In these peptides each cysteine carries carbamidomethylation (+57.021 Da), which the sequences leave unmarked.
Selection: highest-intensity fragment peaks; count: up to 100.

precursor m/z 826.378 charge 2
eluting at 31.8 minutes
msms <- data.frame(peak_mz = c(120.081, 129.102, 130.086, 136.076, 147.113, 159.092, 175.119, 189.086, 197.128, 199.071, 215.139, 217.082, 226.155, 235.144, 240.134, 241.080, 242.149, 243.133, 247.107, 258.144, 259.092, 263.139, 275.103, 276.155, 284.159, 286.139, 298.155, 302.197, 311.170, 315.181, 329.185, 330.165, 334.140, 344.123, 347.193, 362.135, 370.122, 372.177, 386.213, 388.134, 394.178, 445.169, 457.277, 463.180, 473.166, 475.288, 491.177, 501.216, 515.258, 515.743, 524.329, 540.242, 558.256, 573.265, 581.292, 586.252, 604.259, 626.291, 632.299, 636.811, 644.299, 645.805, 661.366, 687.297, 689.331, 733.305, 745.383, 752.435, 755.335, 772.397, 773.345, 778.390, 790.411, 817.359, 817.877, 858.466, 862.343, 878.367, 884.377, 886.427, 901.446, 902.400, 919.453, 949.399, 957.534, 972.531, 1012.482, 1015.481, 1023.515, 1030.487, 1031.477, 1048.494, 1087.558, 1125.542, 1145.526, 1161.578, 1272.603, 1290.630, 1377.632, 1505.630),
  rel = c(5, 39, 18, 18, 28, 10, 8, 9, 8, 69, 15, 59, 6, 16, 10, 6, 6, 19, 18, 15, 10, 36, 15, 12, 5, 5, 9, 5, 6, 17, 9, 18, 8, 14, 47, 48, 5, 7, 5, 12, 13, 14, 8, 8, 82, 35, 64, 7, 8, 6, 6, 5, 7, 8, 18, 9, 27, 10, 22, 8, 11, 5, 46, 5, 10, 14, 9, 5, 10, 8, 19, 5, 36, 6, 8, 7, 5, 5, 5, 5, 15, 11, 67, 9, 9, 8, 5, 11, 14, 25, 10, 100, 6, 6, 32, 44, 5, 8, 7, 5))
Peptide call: [-17.0265]-QYSELEEEWKAEK (99%)
Molecular formula: C74H106N16O27
Matched intensity: 75%
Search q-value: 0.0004
Precursor neutral mass: 1650.741 Da
Residues whose order the peaks leave open: Q1-Y2
Assigned peaks:
| m/z | ion |
|---|---|
| 129.10 | y1-H2O |
| 130.09 | y1-NH3 |
| 136.08 | immonium Y |
| 147.11 | y1 |
| 159.09 | immonium W |
| 189.09 | internal-SE-CO |
| 199.07 | internal-SE-H2O |
| 215.14 | internal-EL-CO |
| 217.08 | internal-SE |
| 241.08 | internal-EE-H2O |
| 243.13 | internal-EL |
| 247.11 | a2 |
| 258.14 | y2-H2O |
| 259.09 | internal-EE |
| 275.10 | b2 |
| 276.16 | y2 |
| 315.18 | internal-WK |
| 329.19 | y3-H2O |
| 330.17 | y3-NH3 |
| 334.14 | a3 |
| 344.12 | b3-H2O |
| 347.19 | y3 |
| 362.14 | b3 |
| 370.12 | internal-EEE-H2O |
| 372.18 | internal-ELE |
| 388.13 | internal-EEE |
| 445.17 | internal-EEW |
| 457.28 | y4-H2O |
| 463.18 | a4 |
| 473.17 | b4-H2O |
| 475.29 | y4 |
| 491.18 | b4 |
| 501.22 | internal-ELEE |
| 515.26 | internal-EWKA |
| 515.74 | y8-H2O^2 |
| 573.27 | internal-EEWK |
| 581.29 | y9^2 |
| 586.25 | b5-H2O |
| 604.26 | b5 |
| 636.81 | y10-H2O^2 |
| 661.37 | y5 |
| 689.33 | y11^2 |
| 733.31 | b6 |
| 772.40 | y6-H2O |
| 790.41 | y6 |
| 862.34 | b7 |
| 901.45 | y7-H2O |
| 919.45 | y7 |
| 1030.49 | y8-H2O |
| 1031.48 | y8-NH3 |
| 1048.49 | y8 |
| 1161.58 | y9 |
| 1272.60 | y10-H2O |
| 1290.63 | y10 |
| 1505.63 | b12 |

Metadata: The protease used was trypsin. Fragment spectra were generated by HCD and measured on Q Exactive HF.